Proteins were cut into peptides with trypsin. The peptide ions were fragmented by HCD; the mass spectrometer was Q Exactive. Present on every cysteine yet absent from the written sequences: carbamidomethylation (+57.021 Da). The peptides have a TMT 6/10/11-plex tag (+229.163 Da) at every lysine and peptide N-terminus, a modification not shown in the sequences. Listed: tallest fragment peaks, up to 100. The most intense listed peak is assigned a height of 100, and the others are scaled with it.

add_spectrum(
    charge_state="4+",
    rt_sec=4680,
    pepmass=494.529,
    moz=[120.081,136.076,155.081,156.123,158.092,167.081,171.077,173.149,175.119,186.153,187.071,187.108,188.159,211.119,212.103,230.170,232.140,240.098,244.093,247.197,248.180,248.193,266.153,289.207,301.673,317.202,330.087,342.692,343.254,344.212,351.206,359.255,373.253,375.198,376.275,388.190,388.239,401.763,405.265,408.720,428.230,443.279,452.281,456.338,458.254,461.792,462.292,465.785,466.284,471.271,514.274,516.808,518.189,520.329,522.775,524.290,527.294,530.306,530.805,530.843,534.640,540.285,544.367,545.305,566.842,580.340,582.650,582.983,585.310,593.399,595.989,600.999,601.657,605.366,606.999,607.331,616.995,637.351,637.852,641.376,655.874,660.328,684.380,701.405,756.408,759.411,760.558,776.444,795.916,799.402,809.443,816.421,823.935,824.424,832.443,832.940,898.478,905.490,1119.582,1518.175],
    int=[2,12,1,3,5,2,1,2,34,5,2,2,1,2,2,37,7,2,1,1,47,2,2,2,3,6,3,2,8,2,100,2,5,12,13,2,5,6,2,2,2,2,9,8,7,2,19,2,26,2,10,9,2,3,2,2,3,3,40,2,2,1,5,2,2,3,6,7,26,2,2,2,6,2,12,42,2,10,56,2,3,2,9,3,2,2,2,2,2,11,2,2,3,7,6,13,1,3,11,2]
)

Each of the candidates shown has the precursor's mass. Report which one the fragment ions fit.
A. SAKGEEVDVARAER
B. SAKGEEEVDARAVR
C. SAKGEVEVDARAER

A
The b and y ions that match come to 18 for A, 10 for B and 14 for C.

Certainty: 99%
Fragment ions: 158.092 (y1-NH3), 175.119 (y1), 187.071 (int GE), 230.170 (cleaved tag), 266.153 (y4++), 289.207 (a1), 301.673 (y5++), 317.202 (b1), 342.692 (y6-NH3++), 351.206 (y6++), 373.253 (b3++), 375.198 (y3), 388.239 (b2), 401.763 (b4++), 408.720 (y7++), 458.254 (y8++), 466.284 (b5++), 514.274 (y4-NH3), 522.775 (y9++), 530.805 (b6++), 580.340 (b7++), 585.310 (y5-NH3), 600.999 (b13+++), 637.852 (b8++), 684.380 (y6-NH3), 701.405 (y6), 799.402 (y7-NH3), 898.478 (y8-NH3)